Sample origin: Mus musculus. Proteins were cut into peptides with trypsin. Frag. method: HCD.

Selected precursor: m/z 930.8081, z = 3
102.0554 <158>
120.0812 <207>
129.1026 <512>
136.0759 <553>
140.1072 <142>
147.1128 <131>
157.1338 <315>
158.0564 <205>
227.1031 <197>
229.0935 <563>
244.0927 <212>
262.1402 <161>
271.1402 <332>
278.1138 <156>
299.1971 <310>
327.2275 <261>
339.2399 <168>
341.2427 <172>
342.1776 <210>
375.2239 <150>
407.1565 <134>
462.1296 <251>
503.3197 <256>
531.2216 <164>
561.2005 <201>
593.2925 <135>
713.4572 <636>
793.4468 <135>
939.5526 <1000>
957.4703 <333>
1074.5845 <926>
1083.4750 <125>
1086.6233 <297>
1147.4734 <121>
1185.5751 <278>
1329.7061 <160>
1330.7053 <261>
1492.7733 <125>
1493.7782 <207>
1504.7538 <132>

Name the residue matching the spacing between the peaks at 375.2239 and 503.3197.
With a residue mass of 128.0950, lysine (K) matches the gap of 128.0958.

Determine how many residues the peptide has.
A total of 23 residues.

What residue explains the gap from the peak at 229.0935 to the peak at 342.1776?
Gap 113.0841: leucine or isoleucine (L/I), residue mass 113.0841.

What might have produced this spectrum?
[+43.0058]-NALKQETEVELYNEFPEPIKLDK (high)

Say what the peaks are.
imm. E	102.06
imm. F	120.08
y1-H2O	129.10
imm. Y	136.08
y1	147.11
b1	158.06
internal-PE	227.10
b2	229.09
internal-NE	244.09
y2	262.14
internal-YN	278.11
internal-PIK	339.24
b3	342.18
y3	375.22
internal-YNE	407.16
y4	503.32
b10^2+	593.29
y6	713.46
y8	939.55
b8	957.47
y9	1086.62
b10	1185.58
y11	1329.71
y12	1492.77
y12 13C	1493.78